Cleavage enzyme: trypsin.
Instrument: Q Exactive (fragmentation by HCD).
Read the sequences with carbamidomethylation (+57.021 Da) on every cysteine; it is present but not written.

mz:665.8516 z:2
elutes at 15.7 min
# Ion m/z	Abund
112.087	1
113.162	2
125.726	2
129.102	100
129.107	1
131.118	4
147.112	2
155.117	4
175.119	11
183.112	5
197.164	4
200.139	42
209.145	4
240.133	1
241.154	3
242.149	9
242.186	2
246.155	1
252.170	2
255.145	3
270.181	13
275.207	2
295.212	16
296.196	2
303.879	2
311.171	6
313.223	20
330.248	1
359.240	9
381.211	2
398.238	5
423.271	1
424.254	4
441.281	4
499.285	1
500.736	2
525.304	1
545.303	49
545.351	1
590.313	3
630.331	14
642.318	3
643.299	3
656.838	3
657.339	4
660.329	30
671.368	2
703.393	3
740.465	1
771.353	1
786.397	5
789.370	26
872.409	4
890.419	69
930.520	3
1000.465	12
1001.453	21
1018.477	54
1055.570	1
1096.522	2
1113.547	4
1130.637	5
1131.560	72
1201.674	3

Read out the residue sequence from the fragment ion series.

The precursor at m/z 665.8516 with charge 2+ has a neutral mass of 1329.689 Da.

Reading from the C-terminal end, the y series starts at water plus a proton (19.018):
y1 175.119: +156.101 = R
y2 246.155: +71.036 = A
y3 359.240: +113.085 = L/I
y(n) 545.303: +186.063 = a mass that would fit W, or A + D, or E + G
y(n) 660.329: +115.026 = a gap consistent with D
y(n) 789.370: +129.041 = E
y(n) 890.419: +101.049 = T
y(n) 1018.477: +128.058 = Q
y(n) 1131.560: +113.083 = L/I
Intact peptide (MH+) less the final y ion: 199.14 = a mass that would fit A + K

b ions read from the N-terminal end; the starting point is a proton (1.007):
b2 200.139: +199.132 = a mass that would fit A + K
b3 313.223: +113.084 = L/I
b4 441.281: +128.058 = Q
b6 671.368: +230.087 = a mass that would fit E + T
b7 786.397: +115.029 = a gap consistent with D

These singly charged ions give only part of the sequence: <gap 199.132>LQTE<gap 115.029><gap 186.063>LAR. L is written for L/I.

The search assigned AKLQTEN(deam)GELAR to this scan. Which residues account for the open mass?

AK weighs 199.132, for the gap of 199.132.
N(deam) weighs 115.027, for the gap of 115.029.
GE weighs 186.064, for the gap of 186.063.
Whole peptide: calculated 1329.689 Da, measured 1329.689.

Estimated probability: 99%
What each peak is:
175.119  y1
246.155  y2
359.240  y3
545.303  y5
660.329  y6
789.370  y7
890.419  y8
1018.477  y9
1131.560  y10
630.331  y11++
200.139  b2
313.223  b3
441.281  b4
671.368  b6
786.397  b7
642.318  y6-H2O
643.299  y6-NH3
872.409  y8-H2O
1000.465  y9-H2O
1001.453  y9-NH3
500.736  y9-H2O++
1113.547  y10-H2O
183.112  b2-NH3
295.212  b3-H2O
296.196  b3-NH3
423.271  b4-H2O
424.254  b4-NH3
525.304  b5-NH3
657.339  p-NH3++
242.149  internal-LQ
242.186  internal-KL
112.087  imm R-NH3